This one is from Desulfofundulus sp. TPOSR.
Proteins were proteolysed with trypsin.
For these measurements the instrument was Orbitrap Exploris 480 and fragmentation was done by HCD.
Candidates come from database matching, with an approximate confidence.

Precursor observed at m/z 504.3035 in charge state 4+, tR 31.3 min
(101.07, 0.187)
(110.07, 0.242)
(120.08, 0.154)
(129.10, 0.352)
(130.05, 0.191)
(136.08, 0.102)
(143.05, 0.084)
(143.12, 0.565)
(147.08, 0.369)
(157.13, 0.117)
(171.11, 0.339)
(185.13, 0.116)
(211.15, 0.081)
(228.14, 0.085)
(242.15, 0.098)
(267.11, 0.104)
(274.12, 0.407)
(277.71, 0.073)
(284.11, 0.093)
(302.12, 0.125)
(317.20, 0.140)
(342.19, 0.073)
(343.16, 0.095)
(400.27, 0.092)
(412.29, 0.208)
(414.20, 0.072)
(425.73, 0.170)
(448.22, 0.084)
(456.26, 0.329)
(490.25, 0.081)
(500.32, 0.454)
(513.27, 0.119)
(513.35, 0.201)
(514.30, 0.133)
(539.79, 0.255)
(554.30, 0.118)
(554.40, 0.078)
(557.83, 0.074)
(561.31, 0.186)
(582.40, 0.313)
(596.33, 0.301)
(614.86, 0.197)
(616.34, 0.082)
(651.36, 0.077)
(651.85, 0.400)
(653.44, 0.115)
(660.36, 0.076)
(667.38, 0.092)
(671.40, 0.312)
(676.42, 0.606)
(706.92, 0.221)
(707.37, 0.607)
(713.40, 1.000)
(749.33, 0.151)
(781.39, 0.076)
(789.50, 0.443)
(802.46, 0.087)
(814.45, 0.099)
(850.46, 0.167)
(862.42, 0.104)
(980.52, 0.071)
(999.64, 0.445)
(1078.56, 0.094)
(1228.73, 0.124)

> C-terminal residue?
Arginine, symbol R.

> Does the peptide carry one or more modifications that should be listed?
No.

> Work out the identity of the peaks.
317.20 = y_3 +AAR, 616.34 = y_6 +ALD, 713.40 = y_7 +P, 850.46 = y_8 +H, 425.73 = y_8++, 490.25 = y_9++ +E, 1078.56 = y_10 +V, 539.79 = y_10++, 596.33 = y_11++ +I, 660.36 = y_12++ +Q, 171.11 = b_2 +AV, 412.29 = b_4 +KL, 582.40 = b_6 +GI, 651.36 = y_12-H2O++, 651.85 = y_12-NH3++, 143.12 = a_2, 101.07 = imm(Q), 110.07 = imm(H)

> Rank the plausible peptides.
AVKLGIIQIVEHPALDAAR (secure)

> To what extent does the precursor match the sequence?
The computed m/z is 504.3007; the error is therefore +5.7 ppm.

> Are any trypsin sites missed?
Yes, 1; the enzyme did not cut after K3.